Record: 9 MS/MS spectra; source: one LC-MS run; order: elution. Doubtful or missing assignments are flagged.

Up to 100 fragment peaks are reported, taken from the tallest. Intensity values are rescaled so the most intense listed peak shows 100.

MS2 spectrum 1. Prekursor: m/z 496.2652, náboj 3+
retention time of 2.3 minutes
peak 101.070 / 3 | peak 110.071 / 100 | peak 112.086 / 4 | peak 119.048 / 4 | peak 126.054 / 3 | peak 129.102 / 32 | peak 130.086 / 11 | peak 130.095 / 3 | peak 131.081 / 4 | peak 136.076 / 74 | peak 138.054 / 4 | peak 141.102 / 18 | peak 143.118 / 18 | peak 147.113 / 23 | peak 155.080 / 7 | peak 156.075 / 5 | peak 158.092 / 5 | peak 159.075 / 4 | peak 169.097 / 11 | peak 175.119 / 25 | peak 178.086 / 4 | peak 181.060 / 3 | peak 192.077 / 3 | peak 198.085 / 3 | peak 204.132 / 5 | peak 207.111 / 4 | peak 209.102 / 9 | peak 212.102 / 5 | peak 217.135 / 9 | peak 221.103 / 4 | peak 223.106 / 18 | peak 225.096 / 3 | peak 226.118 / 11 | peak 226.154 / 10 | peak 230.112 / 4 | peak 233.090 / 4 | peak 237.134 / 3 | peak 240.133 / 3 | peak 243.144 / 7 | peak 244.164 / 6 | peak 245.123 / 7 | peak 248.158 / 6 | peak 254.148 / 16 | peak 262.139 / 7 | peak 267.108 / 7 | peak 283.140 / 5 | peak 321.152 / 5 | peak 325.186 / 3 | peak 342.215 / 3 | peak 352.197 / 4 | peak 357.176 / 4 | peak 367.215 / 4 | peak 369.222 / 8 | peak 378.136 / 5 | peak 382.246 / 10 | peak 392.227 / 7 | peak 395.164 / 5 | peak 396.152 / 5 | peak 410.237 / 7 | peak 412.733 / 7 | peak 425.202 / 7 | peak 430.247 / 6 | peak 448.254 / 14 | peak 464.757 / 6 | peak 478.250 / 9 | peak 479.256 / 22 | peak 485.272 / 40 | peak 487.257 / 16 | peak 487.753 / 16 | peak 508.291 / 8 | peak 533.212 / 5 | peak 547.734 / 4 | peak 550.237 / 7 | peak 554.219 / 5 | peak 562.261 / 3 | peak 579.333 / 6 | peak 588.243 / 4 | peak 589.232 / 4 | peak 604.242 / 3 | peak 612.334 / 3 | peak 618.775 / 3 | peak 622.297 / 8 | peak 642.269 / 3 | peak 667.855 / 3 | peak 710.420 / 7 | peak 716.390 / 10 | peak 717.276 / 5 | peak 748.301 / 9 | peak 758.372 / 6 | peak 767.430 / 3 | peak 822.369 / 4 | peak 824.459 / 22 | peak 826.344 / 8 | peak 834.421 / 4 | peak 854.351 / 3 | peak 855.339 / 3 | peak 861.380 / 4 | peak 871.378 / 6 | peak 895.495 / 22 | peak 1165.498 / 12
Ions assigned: none
Call: no confident match

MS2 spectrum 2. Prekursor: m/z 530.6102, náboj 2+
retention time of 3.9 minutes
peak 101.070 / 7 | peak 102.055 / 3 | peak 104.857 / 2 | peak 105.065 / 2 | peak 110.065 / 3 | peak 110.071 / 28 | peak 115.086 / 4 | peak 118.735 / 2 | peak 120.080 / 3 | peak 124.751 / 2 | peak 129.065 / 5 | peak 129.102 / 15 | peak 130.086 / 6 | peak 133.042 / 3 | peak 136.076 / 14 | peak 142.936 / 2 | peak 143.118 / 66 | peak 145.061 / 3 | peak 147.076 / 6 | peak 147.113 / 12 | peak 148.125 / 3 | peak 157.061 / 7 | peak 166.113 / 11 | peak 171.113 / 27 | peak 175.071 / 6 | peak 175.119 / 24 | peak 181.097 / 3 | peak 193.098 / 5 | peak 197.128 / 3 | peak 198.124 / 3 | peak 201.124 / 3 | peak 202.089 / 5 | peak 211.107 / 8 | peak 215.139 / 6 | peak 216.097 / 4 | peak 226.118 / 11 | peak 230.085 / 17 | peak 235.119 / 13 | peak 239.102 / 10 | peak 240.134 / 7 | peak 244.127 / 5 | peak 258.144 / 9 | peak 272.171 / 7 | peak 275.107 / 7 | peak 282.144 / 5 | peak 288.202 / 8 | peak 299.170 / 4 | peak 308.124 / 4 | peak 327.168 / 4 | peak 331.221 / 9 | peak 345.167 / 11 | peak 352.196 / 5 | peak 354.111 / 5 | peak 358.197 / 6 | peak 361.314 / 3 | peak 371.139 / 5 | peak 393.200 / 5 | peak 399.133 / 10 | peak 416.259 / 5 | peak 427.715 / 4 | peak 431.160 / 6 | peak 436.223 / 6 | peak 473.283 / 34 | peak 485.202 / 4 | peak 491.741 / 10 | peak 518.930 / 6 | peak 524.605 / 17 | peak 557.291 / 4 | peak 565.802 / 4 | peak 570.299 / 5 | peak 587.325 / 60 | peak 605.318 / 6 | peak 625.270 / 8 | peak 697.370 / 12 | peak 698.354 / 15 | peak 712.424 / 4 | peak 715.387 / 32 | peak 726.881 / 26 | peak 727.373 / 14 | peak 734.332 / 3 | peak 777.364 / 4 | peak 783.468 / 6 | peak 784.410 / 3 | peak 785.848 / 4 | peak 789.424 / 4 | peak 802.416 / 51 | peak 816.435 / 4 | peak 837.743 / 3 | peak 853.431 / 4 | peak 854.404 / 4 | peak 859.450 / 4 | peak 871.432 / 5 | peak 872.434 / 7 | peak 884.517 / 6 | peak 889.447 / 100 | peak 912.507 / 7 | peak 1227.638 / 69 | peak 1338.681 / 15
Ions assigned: none
Call: not identified

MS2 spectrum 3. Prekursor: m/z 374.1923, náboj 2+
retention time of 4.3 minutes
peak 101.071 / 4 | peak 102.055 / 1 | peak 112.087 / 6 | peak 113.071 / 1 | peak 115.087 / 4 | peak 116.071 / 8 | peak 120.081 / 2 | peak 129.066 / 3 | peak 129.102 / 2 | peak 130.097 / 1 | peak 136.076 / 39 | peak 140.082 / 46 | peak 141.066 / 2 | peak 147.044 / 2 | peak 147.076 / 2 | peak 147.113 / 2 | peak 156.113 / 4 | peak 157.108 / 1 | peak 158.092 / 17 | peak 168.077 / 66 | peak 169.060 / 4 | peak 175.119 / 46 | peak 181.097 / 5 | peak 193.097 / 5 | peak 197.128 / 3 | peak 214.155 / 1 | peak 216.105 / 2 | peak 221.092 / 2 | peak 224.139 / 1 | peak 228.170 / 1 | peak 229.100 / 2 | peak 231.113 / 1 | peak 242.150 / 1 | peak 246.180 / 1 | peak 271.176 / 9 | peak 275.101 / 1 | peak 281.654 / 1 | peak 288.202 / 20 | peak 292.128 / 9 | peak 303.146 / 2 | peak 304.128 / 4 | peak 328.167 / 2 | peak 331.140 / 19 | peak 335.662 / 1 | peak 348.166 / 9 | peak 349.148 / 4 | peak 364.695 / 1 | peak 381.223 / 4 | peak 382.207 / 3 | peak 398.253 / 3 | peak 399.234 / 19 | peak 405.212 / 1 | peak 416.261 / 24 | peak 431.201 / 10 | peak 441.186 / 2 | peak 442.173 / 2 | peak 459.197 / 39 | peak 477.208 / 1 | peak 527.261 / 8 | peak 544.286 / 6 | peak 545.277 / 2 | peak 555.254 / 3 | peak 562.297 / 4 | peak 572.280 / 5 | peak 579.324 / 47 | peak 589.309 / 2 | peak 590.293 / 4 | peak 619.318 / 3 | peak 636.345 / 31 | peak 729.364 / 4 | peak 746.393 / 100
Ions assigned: imm(Q) = 101.071; imm(R-NH3) = 112.087; imm(F) = 120.081; a2 = 141.066; y1-H2O = 157.108; y1-NH3 = 158.092; b2 = 169.060; y1 = 175.119; y2-NH3 = 271.176; y5-NH3^2 = 281.654; y2 = 288.202; internal FGS = 292.128; internal GFGS = 349.148; internal FGSI = 405.212; b5-H2O = 442.173; b6-H2O = 555.254; y5-NH3 = 562.297; y5 = 579.324; y6-NH3 = 619.318; y6 = 636.345
Call: (pyro)-QGFGSIR [65%]

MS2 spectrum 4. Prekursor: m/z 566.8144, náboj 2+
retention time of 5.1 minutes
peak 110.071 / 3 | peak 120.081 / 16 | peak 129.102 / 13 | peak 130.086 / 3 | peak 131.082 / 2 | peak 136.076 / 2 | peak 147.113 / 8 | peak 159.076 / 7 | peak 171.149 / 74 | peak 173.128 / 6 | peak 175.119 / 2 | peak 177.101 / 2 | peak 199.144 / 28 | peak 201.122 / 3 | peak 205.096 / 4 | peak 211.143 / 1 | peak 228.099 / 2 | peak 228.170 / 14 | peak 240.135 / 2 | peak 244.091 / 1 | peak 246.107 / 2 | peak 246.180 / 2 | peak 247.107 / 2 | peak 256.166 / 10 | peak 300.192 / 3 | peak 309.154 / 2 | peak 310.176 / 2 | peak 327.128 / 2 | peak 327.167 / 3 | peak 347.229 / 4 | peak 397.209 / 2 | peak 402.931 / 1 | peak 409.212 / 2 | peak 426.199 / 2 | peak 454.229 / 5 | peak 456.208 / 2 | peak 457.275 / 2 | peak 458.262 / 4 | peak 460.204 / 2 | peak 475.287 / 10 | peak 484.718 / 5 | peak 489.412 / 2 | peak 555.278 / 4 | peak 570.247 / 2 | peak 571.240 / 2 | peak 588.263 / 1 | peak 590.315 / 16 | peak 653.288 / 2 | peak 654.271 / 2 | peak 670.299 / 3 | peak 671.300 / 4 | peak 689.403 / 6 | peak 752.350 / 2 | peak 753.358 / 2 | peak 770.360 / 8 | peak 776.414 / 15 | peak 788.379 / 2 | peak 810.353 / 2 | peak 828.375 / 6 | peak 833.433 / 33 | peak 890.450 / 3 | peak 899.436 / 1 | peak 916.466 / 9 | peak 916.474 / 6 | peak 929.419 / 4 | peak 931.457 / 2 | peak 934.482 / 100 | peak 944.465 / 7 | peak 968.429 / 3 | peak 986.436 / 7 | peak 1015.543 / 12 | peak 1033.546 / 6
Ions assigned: none
Call: no peptide assigned

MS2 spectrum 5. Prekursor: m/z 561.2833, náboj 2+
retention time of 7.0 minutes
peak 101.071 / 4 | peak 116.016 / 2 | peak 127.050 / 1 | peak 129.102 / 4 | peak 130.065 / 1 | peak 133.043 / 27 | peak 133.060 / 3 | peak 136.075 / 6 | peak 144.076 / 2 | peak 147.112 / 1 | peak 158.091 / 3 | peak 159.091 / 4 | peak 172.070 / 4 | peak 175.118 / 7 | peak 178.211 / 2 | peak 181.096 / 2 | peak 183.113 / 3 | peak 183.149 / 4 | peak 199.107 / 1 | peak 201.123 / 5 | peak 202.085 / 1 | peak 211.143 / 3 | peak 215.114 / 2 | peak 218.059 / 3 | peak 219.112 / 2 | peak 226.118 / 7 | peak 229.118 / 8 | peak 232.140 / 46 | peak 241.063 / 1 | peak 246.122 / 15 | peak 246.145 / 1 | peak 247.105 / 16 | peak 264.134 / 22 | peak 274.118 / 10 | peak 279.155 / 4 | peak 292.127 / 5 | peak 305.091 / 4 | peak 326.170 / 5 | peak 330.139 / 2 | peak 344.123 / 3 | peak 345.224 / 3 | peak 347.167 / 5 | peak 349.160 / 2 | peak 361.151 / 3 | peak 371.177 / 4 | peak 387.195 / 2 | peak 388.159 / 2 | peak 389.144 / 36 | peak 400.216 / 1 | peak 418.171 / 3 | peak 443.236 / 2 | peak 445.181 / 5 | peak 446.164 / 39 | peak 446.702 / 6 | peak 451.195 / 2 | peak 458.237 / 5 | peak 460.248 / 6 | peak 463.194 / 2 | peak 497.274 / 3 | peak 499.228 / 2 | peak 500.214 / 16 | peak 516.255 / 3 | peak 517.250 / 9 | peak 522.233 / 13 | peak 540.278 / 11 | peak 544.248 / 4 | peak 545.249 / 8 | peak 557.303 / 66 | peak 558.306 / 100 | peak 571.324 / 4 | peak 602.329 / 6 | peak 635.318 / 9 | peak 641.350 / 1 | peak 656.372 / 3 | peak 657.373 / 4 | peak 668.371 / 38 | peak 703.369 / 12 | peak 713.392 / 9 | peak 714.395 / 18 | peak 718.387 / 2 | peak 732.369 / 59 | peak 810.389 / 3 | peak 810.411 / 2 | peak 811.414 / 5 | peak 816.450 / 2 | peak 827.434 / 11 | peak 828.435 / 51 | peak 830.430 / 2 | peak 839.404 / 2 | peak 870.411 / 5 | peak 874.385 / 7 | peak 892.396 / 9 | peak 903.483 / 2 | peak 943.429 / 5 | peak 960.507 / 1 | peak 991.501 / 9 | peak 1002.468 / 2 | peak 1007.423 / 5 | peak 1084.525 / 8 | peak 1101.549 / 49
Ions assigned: none
Call: unknown

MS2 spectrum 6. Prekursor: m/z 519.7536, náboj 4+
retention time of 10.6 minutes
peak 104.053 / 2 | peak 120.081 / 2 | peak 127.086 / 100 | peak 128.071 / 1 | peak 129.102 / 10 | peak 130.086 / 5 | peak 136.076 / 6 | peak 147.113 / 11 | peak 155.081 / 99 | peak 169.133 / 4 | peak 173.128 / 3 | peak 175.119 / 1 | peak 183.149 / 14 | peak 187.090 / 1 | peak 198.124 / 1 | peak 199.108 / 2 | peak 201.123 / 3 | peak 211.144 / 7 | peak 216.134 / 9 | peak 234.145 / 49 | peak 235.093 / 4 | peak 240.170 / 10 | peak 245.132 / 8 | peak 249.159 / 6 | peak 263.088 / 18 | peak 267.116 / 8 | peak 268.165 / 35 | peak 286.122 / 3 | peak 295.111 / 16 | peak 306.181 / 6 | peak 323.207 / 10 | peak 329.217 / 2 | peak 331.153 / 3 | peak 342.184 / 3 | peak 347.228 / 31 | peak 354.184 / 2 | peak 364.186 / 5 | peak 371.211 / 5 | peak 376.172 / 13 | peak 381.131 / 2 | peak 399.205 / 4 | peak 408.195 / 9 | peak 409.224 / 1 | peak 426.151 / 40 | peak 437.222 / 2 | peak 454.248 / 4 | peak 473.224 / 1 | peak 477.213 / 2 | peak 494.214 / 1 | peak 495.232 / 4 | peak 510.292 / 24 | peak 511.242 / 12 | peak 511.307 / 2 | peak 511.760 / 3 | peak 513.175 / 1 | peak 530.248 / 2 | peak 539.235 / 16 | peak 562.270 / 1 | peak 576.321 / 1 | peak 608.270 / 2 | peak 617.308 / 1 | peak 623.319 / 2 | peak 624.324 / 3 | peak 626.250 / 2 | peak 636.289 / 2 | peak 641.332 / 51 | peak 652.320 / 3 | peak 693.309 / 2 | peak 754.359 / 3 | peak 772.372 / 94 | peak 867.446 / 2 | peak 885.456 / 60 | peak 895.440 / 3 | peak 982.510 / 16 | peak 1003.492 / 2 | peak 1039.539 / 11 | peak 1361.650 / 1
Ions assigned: none
Call: unassigned

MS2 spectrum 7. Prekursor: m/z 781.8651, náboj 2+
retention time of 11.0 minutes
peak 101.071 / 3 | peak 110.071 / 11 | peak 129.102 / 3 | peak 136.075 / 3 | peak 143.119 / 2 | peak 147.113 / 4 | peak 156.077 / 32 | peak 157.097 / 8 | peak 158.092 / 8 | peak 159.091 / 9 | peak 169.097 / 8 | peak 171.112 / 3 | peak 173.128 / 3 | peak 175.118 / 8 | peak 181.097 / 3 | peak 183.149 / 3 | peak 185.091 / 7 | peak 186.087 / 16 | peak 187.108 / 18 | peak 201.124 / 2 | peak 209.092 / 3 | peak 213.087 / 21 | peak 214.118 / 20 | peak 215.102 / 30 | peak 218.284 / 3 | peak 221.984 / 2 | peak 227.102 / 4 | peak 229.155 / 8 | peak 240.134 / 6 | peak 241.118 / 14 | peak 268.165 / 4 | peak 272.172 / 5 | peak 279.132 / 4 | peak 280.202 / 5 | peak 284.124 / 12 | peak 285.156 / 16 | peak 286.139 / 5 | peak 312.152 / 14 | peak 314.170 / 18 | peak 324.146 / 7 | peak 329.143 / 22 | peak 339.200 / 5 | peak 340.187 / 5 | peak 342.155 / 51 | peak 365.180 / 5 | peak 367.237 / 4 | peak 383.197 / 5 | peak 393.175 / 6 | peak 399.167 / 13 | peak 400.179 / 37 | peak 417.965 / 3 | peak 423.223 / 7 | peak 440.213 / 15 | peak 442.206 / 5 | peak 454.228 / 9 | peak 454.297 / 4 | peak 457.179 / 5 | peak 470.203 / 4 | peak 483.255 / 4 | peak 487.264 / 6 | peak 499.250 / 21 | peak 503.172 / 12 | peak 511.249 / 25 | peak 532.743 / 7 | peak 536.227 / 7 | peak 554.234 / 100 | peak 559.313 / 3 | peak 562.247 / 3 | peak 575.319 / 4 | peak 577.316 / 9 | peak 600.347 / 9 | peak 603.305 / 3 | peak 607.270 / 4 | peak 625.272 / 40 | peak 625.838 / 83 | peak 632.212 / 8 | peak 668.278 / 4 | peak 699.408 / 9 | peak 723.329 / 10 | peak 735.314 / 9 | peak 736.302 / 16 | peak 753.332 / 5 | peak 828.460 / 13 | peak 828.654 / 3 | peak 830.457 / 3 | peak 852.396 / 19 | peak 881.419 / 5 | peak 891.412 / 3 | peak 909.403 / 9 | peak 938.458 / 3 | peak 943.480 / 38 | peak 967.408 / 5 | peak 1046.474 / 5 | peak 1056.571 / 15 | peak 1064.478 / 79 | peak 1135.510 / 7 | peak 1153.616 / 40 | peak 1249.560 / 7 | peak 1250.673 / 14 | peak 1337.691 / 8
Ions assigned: none
Call: no reliable match

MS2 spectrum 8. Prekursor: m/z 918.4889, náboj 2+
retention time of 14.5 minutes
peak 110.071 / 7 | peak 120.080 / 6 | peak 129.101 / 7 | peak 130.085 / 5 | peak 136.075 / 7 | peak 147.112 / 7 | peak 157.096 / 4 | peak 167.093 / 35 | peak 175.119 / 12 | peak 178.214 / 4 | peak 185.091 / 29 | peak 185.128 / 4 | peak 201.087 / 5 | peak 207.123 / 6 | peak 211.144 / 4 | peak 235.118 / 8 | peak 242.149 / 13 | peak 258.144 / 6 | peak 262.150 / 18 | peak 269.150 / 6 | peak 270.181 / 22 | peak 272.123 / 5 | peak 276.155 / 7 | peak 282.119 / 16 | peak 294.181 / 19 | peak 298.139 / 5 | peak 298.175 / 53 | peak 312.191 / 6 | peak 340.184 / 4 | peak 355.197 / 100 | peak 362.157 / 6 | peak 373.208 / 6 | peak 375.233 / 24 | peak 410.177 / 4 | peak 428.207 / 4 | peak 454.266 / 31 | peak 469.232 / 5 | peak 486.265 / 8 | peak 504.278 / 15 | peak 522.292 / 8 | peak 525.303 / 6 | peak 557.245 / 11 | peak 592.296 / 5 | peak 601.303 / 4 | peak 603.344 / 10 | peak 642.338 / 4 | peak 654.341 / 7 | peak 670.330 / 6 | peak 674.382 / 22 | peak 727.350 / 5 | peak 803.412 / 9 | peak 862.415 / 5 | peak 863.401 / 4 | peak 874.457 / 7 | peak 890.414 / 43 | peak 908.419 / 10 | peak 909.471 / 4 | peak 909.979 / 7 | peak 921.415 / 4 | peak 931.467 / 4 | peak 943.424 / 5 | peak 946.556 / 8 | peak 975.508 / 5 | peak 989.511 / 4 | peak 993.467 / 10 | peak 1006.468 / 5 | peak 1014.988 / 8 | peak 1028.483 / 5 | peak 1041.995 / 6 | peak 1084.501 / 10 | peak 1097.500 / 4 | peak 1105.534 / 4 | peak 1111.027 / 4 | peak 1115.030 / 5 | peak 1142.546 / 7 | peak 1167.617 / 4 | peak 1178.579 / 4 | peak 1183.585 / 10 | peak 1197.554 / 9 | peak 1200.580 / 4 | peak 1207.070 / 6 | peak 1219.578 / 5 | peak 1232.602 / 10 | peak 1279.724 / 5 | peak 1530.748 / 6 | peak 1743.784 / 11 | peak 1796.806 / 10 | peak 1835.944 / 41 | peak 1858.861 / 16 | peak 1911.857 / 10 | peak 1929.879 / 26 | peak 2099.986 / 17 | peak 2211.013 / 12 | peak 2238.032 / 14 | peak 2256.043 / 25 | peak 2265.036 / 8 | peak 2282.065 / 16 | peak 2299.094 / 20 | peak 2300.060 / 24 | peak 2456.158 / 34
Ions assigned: none
Call: no peptide assigned

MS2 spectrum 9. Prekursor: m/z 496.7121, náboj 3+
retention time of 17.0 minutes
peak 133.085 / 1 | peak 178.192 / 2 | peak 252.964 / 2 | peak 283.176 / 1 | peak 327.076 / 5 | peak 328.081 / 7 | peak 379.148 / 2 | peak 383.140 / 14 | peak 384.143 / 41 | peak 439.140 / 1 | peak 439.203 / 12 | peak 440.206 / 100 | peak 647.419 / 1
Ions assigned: none
Call: unassigned

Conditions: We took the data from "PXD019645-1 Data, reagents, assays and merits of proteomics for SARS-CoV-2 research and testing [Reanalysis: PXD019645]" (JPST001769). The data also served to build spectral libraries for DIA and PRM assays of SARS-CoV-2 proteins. Peptides were generated by digestion with trypsin. Spectra were acquired on Orbitrap Fusion Lumos.